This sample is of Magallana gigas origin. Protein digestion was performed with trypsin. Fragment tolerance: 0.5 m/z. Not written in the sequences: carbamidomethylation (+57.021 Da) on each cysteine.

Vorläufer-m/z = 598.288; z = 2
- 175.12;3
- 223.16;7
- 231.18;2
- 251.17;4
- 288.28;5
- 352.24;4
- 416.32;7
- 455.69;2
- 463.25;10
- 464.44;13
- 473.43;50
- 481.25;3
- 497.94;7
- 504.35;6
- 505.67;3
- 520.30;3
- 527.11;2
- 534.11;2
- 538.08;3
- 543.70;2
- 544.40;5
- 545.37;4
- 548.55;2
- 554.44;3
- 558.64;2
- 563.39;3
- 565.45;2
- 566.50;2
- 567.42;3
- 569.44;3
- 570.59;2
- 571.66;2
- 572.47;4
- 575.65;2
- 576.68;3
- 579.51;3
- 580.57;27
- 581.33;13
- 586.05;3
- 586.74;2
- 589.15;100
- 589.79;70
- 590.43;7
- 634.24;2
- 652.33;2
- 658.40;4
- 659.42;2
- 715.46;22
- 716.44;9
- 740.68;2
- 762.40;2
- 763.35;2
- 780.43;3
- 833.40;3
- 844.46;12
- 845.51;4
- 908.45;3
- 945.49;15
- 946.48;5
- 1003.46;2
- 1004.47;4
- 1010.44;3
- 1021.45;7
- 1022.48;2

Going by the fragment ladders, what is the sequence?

Precursor record: m/z 598.288 | charge 2+ | neutral mass 1194.561 Da.

y ions read from the C-terminal end; the starting point is water plus a proton (19.018):
y1 175.12: +156.10 = R
y2 288.28: +113.16 = L/I
y3 416.32: +128.04 = K/Q
y4 544.40: +128.08 = K/Q
y5 658.40: +114.00 = N
y6 715.46: +57.06 = G
y7 844.46: +129.00 = E
y8 945.49: +101.03 = T
Last y ion to whole peptide (MH+): 250.08 = maybe H + L/I, or S + Y; order not shown

b ions in order from the N-terminus, measured from a proton (1.007):
b2 251.17: +250.16 = maybe H + L/I, or S + Y; order not shown
b3 352.24: +101.07 = T
b4 481.25: +129.01 = E
b6 652.33: +171.08 = maybe G + N; order not shown
b7 780.43: +128.10 = K/Q
b8 908.45: +128.02 = K/Q
b9 1021.45: +113.00 = L/I
The gap from the last b ion to the whole peptide (MH+, less water) is 156.11, which corresponds to R

Together the steps give [250.16 Da]TEGN(K/Q)(K/Q)LR, with each open stretch written as its mass. I and L are not distinguished.

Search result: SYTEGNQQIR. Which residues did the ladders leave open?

250.16: SY, 250.095 by calculation
Whole peptide: calculated 1194.563 Da, measured 1194.561.

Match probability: 99%
Assignments: y1 = 175.12, a2 = 223.16, b2 = 251.17, y2 = 288.28, b3 = 352.24, y3 = 416.32, b4-H2O = 463.25, y8-H2O^2 = 464.44, y8^2 = 473.43, b4 = 481.25, b5-H2O = 520.30, y4 = 544.40, parent-H2O^2 = 589.15, b6 = 652.33, y5 = 658.40, y5 iso1 = 659.42, y6 = 715.46, y6 iso1 = 716.44, b7-H2O = 762.40, b7-NH3 = 763.35, b7 = 780.43, y7 = 844.46, y7 iso1 = 845.51, b8 = 908.45, y8 = 945.49, y8 iso1 = 946.48, b9-H2O = 1003.46, b9-NH3 = 1004.47, b9 = 1021.45, b9 iso1 = 1022.48